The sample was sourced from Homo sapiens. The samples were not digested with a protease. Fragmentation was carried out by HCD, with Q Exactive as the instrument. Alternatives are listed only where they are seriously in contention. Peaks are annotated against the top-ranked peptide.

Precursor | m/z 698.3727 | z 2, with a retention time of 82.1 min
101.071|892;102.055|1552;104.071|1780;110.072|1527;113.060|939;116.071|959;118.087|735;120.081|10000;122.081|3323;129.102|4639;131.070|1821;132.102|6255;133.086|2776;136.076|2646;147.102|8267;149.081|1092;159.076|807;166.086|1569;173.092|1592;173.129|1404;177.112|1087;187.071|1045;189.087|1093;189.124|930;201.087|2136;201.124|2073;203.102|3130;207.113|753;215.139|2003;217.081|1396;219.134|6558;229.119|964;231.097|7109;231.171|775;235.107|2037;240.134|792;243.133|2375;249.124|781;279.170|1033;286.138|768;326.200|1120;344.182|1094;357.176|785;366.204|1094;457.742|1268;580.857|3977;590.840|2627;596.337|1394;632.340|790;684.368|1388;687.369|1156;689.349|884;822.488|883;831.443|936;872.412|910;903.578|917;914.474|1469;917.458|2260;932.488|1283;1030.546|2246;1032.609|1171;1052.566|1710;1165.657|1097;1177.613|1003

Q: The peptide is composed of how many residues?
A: Residues: 12.

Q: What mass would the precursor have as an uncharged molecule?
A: Using (m/z − 1.00728) × 2, the mass is 1394.731 Da.

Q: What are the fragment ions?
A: 132.102 y_1 +L | 219.134 y_2 +S | 366.204 y_3 +F | 1052.566 y_9 | 1165.657 y_10 +I | 231.097 b_2 +TE | 344.182 b_3 +I | 917.458 b_8 | 1030.546 b_9 +I | 1177.613 b_10 +F | 201.124 y_2-18 | 203.102 a_2 | 357.176 int. NEI | 102.055 immonium E | 120.081 immonium F

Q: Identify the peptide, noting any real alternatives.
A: TEITTKNEIFSL (confidence 99%)

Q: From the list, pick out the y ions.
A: y1, y2, y3, y9 and y10.